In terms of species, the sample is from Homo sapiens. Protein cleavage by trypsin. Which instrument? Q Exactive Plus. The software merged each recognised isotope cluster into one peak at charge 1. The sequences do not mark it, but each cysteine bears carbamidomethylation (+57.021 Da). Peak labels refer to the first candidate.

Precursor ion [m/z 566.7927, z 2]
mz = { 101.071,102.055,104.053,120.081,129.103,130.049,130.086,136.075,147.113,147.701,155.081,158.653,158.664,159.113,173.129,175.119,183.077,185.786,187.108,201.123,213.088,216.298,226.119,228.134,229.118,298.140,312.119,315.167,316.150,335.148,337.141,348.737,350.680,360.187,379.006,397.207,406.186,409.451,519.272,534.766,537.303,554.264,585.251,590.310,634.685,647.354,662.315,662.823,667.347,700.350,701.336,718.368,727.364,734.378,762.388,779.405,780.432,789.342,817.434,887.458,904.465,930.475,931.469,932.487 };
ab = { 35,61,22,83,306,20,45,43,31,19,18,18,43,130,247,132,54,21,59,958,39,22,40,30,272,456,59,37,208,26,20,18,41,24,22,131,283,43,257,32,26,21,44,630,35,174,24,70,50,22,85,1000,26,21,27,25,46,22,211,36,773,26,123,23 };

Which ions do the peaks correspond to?
101.071 imm Q, 159.113 int. SV-CO, 175.119 y1, 187.108 int. SV, 201.123 a2, 228.134 int. VQ, 229.118 b2, 298.140 b3-H2O, 315.167 int. SVQ, 316.150 b3, 335.148 y2, 397.207 b4-H2O, 406.186 y3, 519.272 y4, 590.310 y5, 701.336 y6-NH3, 718.368 y6, 780.432 b8-H2O, 817.434 y7, 904.465 y8

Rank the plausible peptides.
DISVQAIACR
How sure: very high

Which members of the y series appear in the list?
y1, y2, y3, y4, y5, y6, y7 and y8.